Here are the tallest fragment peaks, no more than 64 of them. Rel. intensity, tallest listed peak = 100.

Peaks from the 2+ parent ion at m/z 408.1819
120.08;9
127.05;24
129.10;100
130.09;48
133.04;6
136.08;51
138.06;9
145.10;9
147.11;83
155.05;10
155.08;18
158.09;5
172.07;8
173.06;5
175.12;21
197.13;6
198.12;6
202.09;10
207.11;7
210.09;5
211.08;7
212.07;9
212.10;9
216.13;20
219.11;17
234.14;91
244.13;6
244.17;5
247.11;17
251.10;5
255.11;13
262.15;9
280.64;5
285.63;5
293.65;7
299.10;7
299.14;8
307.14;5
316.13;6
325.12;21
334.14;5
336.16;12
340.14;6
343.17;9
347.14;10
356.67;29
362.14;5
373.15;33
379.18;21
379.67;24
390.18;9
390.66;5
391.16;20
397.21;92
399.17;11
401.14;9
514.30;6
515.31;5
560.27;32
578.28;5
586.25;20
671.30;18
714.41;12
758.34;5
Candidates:
1. GN[Ammonia-loss]TYYSK	0.65
Identified fragments: 127.05 a2, 129.10 y1-H2O, 130.09 y1-NH3, 136.08 immonium Y, 147.11 y1, 155.05 b2, 216.13 y2-H2O, 234.14 y2, 251.10 internal-YS, 280.64 y4(2+), 379.67 y6(2+), 397.21 y3, 401.14 b4-H2O, 560.27 y4, 758.34 y6

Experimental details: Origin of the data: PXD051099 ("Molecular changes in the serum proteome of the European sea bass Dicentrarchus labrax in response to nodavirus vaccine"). The biological material was derived from Dicentrarchus labrax. Conditions of this sample: material: blood serum. For digestion, trypsin was used. The instrument was Orbitrap Exploris 480.